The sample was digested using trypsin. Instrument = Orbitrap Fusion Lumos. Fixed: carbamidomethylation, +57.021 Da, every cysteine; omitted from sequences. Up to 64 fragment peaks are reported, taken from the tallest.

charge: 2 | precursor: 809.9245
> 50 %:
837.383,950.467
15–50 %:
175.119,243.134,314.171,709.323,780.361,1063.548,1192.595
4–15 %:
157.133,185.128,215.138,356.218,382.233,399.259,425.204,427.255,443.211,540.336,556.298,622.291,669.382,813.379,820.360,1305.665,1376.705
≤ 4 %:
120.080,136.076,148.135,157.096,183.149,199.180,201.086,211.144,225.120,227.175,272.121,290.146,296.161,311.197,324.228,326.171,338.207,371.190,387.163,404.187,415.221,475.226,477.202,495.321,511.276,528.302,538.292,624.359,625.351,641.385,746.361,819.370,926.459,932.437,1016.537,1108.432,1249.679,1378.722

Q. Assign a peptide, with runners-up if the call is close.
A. IEALELLGASFANDR
Match confidence: 0.99
Other possibilities: none in contention

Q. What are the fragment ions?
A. 120.080: immonium F, 157.133: internal AL-CO, 175.119: y1, 185.128: internal AL, 199.180: internal LL-CO, 201.086: internal EA, 215.138: a2, 225.120: b2-H2O, 227.175: internal LL, 243.134: b2, 290.146: y2, 296.161: b3-H2O, 314.171: b3, 338.207: internal LEL-H2O, 356.218: internal LEL, 387.163: y3-NH3, 399.259: a4, 404.187: y3, 427.255: b4, 443.211: internal EALE, 475.226: y4, 528.302: a5, 538.292: b5-H2O, 556.298: b5, 622.291: y5, 641.385: a6, 669.382: b6, 709.323: y6, 780.361: y7, 819.370: y8-H2O, 820.360: y8-NH3, 837.383: y8, 950.467: y9, 1063.548: y10, 1192.595: y11, 1305.665: y12, 1376.705: y13